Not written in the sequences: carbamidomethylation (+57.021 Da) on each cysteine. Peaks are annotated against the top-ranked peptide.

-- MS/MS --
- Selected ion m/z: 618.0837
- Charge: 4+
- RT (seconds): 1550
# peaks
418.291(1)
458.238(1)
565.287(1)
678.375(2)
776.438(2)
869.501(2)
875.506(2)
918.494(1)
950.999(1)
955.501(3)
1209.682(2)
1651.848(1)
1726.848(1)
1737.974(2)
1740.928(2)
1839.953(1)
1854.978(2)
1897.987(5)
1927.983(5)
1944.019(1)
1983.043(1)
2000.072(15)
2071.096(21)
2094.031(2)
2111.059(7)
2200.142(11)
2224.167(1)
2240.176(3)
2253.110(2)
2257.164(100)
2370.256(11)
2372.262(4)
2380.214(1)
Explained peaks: 869.501 -> y9; 1209.682 -> y12; 1737.974 -> y17; 2000.072 -> y19; 2071.096 -> y20; 2200.142 -> y21; 2257.164 -> y22; 2370.256 -> y23; 918.494 -> y18-17^2+; 1983.043 -> y19-17
Plausible peptides:
1. VIGEAFDGDSLRPSRPVAAISPSK | high, 90%
Mods: none; Intensity explained: 77%; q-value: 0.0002; Observed mass: 2468.306 Da

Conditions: Organism(s): Phytophthora nicotianae. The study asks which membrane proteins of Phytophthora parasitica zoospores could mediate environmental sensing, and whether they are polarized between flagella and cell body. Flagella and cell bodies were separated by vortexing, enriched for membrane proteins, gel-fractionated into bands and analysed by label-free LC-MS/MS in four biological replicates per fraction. The proteins had been digested by trypsin. Data were collected on timsTOF Pro.